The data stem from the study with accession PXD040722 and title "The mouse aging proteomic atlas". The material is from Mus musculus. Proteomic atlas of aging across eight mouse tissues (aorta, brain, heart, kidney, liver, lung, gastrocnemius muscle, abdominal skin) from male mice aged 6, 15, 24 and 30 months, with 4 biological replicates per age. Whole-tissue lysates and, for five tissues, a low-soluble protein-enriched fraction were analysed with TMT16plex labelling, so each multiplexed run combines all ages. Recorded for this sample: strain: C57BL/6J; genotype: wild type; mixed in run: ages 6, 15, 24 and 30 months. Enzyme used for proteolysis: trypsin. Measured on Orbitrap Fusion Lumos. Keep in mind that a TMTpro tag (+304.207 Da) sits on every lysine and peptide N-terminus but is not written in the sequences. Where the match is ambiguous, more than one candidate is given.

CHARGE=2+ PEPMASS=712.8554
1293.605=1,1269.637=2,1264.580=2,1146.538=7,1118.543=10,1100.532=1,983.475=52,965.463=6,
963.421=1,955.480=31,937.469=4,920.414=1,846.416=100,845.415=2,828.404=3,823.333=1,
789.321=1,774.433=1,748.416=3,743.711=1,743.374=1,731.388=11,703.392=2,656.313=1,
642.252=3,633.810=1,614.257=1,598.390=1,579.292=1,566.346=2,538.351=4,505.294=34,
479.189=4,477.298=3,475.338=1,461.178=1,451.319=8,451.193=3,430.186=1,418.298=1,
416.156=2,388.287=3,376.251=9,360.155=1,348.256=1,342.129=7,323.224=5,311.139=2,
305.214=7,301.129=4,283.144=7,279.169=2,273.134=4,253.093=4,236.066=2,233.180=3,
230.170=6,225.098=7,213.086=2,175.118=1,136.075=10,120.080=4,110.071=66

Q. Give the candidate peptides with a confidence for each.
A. AEPEDHYFL - near certain, 99%

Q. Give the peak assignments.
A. [(279.169, "y2"), (579.292, "y4"), (920.414, "y7"), (376.251, "b1"), (505.294, "b2"), (731.388, "b4"), (846.416, "b5"), (983.475, "b6"), (1146.538, "b7"), (1293.605, "b8"), (828.404, "b5-H2O"), (965.463, "b6-H2O"), (348.256, "a1"), (477.298, "a2"), (703.392, "a4"), (955.480, "a6"), (1118.543, "a7"), (225.098, "DH-CO internal"), (253.093, "DH internal"), (273.134, "HY-CO internal"), (283.144, "YF-CO internal"), (301.129, "HY internal"), (311.139, "YF internal"), (342.129, "PED internal"), (416.156, "DHY internal"), (479.189, "PEDH internal"), (642.252, "PEDHY internal"), (789.321, "PEDHYF internal"), (110.071, "imm. H"), (120.080, "imm. F"), (136.075, "imm. Y"), (305.214, "whole tag")]

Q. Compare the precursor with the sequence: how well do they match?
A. Since the calculated m/z is 712.8545, the error works out to +1.3 ppm.

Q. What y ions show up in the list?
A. y2, y4 and y7.

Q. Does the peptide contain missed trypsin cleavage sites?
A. Missed cleavages: none.